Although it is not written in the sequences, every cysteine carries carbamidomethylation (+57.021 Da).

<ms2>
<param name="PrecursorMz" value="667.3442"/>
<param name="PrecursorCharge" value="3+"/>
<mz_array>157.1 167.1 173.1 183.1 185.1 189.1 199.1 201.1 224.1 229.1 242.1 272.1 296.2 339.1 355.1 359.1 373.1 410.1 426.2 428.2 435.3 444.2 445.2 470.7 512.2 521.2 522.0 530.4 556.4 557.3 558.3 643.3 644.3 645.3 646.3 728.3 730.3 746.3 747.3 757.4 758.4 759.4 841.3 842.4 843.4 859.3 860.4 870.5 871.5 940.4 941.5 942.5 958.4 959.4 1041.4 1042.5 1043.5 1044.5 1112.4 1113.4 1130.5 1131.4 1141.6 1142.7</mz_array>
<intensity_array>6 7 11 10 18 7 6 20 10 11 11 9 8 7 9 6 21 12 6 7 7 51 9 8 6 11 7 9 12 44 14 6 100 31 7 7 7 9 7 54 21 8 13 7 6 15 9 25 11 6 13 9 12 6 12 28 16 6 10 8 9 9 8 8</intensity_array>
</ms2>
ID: DGPSAGCTIVTALLSLAMGR[Label:13C(6)15N(4)] (0.99)
PTMs: a heavy SILAC label on R20
Precursor error: +0.1 ppm
Backbone bonds with an ion: 14 of 19
Protein match: Lon protease homolog, mitochondrial (LONP1, P36776)
Location: 852-871
Protein's organism: Homo sapiens
Measured neutral mass: 1999.011 Da
Order not fixed by the main ion series: D1-G2, P3-A5, G6-T8
Marked peaks: y6 644.3, y7 757.4, y4 444.2, y5 557.3, y6 13C 645.3, y10 1042.5, y8 870.5, y3 373.1, y1 185.1, y10 13C 1043.5, b9 859.3, y5 13C 558.3, y9 941.5, b9-H2O 841.3, b11-H2O 1041.4, b5-H2O 410.1, b10 958.4, y2 242.1, y8 13C 871.5, b2 173.1, y2-H2O 224.1, b12-H2O 1112.4, b12 1130.5, y4 13C 445.2, y9 13C 942.5, b11^2 530.4, b8 746.3, y3-H2O 355.1, b9 13C 860.4, y11 1141.6, b12-H2O 13C 1113.4, b10-H2O^2 470.7, b5 428.2, b4-H2O 339.1, y1-H2O 167.1, b8-H2O 728.3, b9-H2O 13C 842.4, b10 13C 959.4, y4-H2O 426.2, b10-H2O 940.4

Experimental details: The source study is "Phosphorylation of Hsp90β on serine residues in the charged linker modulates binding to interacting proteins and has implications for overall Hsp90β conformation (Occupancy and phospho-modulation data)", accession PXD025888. Derived from Homo sapiens. Spectra from Orbitrap Fusion. MS2 resolution: low (0.5 m/z tolerance).